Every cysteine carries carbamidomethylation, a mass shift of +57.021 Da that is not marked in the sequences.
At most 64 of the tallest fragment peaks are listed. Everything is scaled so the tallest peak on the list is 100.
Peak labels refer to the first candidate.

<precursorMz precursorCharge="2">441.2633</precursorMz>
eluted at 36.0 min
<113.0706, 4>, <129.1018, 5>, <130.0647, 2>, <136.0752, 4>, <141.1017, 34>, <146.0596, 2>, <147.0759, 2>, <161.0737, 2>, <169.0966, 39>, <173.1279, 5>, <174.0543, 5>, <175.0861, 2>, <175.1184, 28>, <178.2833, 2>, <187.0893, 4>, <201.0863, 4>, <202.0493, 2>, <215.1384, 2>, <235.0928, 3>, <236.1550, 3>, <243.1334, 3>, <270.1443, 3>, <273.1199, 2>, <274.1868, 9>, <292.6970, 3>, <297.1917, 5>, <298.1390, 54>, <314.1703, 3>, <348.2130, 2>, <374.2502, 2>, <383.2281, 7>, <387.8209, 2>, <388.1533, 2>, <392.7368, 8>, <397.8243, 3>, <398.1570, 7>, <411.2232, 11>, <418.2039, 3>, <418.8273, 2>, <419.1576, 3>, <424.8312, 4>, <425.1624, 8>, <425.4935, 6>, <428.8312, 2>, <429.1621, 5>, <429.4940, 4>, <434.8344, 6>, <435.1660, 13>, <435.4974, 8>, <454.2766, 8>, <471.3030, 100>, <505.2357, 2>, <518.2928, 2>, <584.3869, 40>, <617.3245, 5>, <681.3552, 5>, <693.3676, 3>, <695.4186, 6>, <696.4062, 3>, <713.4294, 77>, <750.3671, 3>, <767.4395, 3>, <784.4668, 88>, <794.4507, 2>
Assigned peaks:
mz,ion
175.1184,y1 +R
374.2502,y3 +AK
471.3030,y4 +P
236.1550,y4^2
584.3869,y5 +L
292.6970,y5^2
713.4294,y6 +E
784.4668,y7 +A
392.7368,y7^2
169.0966,b2 +PA
298.1390,b3 +E
411.2232,b4 +L
454.2766,y4-NH3
695.4186,y6-H2O
696.4062,y6-NH3
348.2130,y6-H2O^2
767.4395,y7-NH3
141.1017,a2
270.1443,a3
383.2281,a4
201.0863,int AE
215.1384,int EL-CO
243.1334,int EL
297.1917,int PAK
314.1703,int AEL
Peptide: PAELPAKR 0.99
Mods: none
Share of listed intensity explained: 77%
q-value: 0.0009
From protein: DNA-dependent protein kinase catalytic subunit (PRKDC, P78527)
Position in protein: 2902-2909
Taxon: Homo sapiens
Neutral mass: 880.512 Da

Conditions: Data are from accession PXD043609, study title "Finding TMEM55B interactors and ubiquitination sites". Source organism: Homo sapiens. Digestion of the proteins employed trypsin. Spectra from Orbitrap Fusion Lumos, fragmentation method HCD.